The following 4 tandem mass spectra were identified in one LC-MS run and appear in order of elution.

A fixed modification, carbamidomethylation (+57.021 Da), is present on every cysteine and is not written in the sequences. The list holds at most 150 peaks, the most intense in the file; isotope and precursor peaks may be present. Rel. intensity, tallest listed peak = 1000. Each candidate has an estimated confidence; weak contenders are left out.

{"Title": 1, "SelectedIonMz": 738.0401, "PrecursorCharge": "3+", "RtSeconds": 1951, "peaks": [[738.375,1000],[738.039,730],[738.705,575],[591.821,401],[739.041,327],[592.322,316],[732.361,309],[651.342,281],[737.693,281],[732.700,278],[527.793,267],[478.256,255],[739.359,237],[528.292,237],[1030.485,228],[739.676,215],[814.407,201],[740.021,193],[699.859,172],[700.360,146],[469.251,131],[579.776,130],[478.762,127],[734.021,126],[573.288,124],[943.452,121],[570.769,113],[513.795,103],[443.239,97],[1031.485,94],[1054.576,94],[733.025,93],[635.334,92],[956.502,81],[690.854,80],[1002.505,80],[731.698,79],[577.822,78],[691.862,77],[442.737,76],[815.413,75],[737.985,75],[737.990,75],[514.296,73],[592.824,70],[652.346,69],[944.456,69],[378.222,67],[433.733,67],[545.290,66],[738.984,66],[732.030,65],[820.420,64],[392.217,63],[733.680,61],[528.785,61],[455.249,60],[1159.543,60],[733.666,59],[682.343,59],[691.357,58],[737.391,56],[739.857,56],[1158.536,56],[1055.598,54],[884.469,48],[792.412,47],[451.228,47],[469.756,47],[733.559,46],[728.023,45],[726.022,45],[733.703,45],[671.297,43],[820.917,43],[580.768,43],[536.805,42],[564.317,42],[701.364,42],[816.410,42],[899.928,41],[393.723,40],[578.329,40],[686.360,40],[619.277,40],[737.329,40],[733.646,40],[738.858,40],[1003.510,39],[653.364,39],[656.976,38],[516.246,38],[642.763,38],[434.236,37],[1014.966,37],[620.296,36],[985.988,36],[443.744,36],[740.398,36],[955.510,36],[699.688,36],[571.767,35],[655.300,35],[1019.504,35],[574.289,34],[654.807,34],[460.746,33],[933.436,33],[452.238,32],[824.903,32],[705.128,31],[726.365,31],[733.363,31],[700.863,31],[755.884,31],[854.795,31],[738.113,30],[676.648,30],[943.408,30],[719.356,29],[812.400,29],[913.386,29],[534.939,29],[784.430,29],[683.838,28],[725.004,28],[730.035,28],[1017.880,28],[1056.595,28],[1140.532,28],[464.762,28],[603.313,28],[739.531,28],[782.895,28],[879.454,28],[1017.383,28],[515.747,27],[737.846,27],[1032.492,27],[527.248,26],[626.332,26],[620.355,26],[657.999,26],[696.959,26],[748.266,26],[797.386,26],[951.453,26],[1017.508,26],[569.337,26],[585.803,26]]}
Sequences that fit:
* AHNIHPLTAVQSEYSLFER (99%)
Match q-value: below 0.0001
Measured neutral mass: 2211.098 Da
Order not shown by the fragments: A1-H2, N3-H5, P6-L7, F17-E18
Peak identities:
b7++ 392.217
b8-H2O++ 433.733
b8-H2O++ M+1 434.236
b8++ 442.737
y3 451.228
b9-H2O++ 469.251
b9-H2O++ M+1 469.756
b9++ 478.256
b9++ M+1 478.762
y8++ 515.747
b10++ 527.793
b10++ M+1 528.292
a5 545.290
y4 564.317
y9-H2O++ 570.769
b5 573.288
b5 M+1 574.289
y9++ 579.776
b11++ 591.821
b11++ M+1 592.322
b11++ M+2 592.824
y10-H2O++ 620.296
b12-H2O++ 626.332
b12++ 635.334
y5 651.342
y5 M+1 652.346
b13-H2O++ 690.854
b13-H2O++ M+1 691.357
b13-H2O++ M+2 691.862
b13++ 699.859
b13++ M+1 700.360
b13++ M+2 700.863
b13++ M+3 701.364
p-NH3+++ 732.361
p-NH3+++ M+1 732.700
p+++ 738.039
p+++ M+1 738.375
p+++ M+2 738.705
p+++ M+3 739.041
y6-NH3 797.386
y6 814.407
y6 M+1 815.413
y6 M+2 816.410
y14++ 820.420
y14++ M+1 820.917
b15++ 824.903
b8 884.469
y7 943.452
y7 M+1 944.456
b9 955.510
y17++ 1002.505
b18++ 1019.504
y8 1030.485
y8 M+1 1031.485
y8 M+2 1032.492
b10 1054.576
y9-H2O 1140.532
y9 1158.536
y9 M+1 1159.543

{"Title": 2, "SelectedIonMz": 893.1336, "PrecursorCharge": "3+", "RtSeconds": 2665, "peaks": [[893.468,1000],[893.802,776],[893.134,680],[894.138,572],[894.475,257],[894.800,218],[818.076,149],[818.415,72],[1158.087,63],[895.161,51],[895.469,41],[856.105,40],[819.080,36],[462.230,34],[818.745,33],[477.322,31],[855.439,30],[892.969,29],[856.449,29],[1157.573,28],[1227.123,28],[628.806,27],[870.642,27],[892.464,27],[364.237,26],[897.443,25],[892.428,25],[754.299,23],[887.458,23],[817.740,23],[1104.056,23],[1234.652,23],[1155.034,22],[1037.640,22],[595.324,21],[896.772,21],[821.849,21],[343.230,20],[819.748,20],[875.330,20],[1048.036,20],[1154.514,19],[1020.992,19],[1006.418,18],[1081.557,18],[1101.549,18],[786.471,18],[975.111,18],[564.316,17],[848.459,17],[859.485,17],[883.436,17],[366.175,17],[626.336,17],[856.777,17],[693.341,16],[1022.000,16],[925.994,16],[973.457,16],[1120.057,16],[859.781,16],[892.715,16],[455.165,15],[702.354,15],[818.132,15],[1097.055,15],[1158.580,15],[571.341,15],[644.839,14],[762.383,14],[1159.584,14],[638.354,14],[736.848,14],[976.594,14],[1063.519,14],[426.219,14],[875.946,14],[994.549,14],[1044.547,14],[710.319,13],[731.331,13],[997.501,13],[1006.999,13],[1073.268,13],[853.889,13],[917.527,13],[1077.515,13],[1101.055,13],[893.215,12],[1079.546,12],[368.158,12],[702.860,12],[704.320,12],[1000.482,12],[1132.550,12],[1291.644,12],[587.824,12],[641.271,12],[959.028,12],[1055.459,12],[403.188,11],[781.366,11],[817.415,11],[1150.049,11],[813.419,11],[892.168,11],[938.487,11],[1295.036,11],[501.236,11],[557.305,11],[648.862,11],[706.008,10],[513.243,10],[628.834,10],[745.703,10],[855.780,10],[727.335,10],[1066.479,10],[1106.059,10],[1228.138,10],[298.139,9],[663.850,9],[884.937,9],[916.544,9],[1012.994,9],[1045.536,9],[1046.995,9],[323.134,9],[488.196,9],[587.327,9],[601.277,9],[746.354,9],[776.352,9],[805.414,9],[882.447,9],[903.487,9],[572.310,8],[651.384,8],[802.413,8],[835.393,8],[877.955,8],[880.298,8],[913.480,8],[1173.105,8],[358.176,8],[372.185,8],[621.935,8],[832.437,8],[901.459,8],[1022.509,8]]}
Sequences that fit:
* ILHIDFFQLFDDKEITMEVPVK (90%)
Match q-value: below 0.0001
Protein: Large ribosomal subunit protein bL25 (rplY, A0A444W231)
Measured neutral mass: 2676.379 Da
Order not shown by the fragments: D5-Q8, K13-M17, E18-V19, P20-K22
Peak identities:
y3 343.230
b3 364.237
b4 477.322
b9++ 564.316
y5 571.341
y10++ 587.327
y10++ M+1 587.824
b10-H2O++ 628.834
y11++ 644.839
y12-H2O++ 693.341
y12++ 702.354
y12++ M+1 702.860
y20+++ 817.740
y14++ 832.437
y21+++ 855.439
y21+++ M+1 855.780
p-NH3+++ 887.458
p+++ 893.134
p+++ M+1 893.468
p+++ M+2 893.802
p+++ M+3 894.138
b8-NH3 997.501
b17-NH3++ 1045.536
y18++ 1101.055
y18++ M+1 1101.549
y19++ 1157.573

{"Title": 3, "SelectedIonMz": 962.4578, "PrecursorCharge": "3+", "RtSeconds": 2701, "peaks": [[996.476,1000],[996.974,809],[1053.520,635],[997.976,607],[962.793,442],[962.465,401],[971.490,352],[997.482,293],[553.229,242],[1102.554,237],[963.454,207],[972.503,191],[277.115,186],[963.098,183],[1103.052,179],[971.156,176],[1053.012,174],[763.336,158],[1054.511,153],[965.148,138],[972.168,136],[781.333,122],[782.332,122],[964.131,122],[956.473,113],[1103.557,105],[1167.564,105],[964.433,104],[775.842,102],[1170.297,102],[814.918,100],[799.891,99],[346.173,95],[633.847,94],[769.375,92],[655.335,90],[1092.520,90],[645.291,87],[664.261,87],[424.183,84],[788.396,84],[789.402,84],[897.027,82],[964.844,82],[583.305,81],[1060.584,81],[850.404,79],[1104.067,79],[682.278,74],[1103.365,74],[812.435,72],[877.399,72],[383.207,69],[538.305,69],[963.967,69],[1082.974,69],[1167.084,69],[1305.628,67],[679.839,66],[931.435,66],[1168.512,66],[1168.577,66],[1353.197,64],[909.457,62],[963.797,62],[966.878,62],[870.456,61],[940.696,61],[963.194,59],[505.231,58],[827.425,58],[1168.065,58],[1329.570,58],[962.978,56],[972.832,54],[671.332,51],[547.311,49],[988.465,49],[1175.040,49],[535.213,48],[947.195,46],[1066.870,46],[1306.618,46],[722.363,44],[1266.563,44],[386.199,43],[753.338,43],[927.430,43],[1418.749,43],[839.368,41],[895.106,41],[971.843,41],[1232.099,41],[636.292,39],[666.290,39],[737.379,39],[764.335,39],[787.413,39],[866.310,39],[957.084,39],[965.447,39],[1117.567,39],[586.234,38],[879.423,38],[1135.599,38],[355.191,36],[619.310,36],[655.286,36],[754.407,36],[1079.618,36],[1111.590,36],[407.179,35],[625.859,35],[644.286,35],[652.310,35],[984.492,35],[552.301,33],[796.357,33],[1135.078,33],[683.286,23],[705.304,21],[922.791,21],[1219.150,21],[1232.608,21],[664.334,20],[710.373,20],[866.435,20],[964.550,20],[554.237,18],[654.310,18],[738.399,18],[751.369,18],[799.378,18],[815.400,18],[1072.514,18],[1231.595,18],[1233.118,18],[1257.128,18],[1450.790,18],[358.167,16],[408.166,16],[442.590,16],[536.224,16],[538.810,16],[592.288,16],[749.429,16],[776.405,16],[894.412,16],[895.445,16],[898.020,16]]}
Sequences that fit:
* EFFEEVIPEDINQMVENLNEYRK (90%)
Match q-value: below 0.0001
Measured neutral mass: 2884.352 Da
Order not shown by the fragments: E1-F2, P8-I11, N12-L18, N19-K23
Peak identities:
b2 277.115
y5-H2O++ 346.173
y5++ 355.191
b3 424.183
int FEEV 505.231
b4-H2O 535.213
b4 553.229
b4 M+1 554.237
b5-H2O 664.261
b5 682.278
b5 M+1 683.286
b6-H2O 763.336
b6-H2O M+1 764.335
y12++ 769.375
b6 781.333
b6 M+1 782.332
a7 866.435
b7 894.412
p-H2O+++ 956.473
p+++ 962.465
p+++ M+1 962.793
y16++ 996.476
y16++ M+1 996.974
y16++ M+2 997.482
y16++ M+3 997.976
y17++ 1053.012
y18++ 1102.554
y18++ M+1 1103.052
y18++ M+2 1103.557
y18++ M+3 1104.067
y19++ 1167.084
y20++ 1231.595
y20++ M+1 1232.099
y20++ M+2 1232.608
y20++ M+3 1233.118

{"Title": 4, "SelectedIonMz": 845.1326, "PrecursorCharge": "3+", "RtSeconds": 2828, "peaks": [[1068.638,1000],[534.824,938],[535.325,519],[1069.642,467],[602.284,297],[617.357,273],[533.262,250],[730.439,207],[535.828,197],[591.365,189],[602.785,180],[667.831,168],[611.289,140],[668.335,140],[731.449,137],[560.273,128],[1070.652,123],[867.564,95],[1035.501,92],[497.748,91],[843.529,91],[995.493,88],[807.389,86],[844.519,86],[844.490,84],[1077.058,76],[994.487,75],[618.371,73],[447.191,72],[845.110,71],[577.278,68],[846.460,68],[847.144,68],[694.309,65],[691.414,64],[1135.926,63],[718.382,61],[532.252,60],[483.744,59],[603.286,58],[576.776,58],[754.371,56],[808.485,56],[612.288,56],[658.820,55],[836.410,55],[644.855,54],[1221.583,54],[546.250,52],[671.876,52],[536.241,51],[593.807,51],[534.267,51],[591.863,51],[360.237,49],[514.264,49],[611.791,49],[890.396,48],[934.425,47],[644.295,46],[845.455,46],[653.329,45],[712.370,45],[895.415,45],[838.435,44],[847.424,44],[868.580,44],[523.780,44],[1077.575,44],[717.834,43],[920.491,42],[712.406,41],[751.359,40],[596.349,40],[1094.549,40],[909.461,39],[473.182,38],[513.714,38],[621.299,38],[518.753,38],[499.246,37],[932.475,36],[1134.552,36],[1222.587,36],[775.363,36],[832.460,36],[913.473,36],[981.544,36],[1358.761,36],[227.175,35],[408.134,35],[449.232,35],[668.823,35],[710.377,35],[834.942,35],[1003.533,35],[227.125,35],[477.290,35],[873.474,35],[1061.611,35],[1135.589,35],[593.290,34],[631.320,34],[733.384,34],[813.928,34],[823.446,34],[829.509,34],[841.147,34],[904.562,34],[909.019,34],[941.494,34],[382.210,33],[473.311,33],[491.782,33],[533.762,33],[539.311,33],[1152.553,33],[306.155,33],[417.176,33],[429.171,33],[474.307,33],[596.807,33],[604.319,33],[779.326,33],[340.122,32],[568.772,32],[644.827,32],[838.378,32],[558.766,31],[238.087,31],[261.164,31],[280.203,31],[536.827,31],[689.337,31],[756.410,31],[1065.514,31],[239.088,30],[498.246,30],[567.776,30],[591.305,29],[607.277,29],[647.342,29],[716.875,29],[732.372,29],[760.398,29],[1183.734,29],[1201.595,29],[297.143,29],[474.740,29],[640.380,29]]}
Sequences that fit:
* FGLSSTASSGVASSLIPQILGSLVNK (90%)
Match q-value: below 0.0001
Measured neutral mass: 2532.376 Da
Order not shown by the fragments: F1-T6, A7-S8, S9-G10, S14-L15, P17-Q18, G21-S22, L23-K26
Peak identities:
int LI 227.175
y4 473.311
y9-H2O++ 477.290
y10++ 534.824
y10++ M+1 535.325
y10++ M+2 535.828
y11++ 591.365
y11++ M+1 591.863
b6 593.290
y6 617.357
y13++ 691.414
y7 730.439
y7 M+1 731.449
b8 751.359
y8 843.529
b10 895.415
b11 994.487
b11 M+1 995.493
b12 1065.514
y10 1068.638
y10 M+1 1069.642
y10 M+2 1070.652
b13-H2O 1134.552
b13 1152.553
b14-H2O 1221.583
b14-H2O M+1 1222.587

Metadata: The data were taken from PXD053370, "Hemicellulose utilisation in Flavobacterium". The analysed material came from Flavobacterium sp. F52. Sample conditions: strain: DSM2064 (UW101); material: whole cells; medium: minimal A medium with xyloglucan. For digestion, trypsin was used. The measurements were made on Orbitrap Fusion.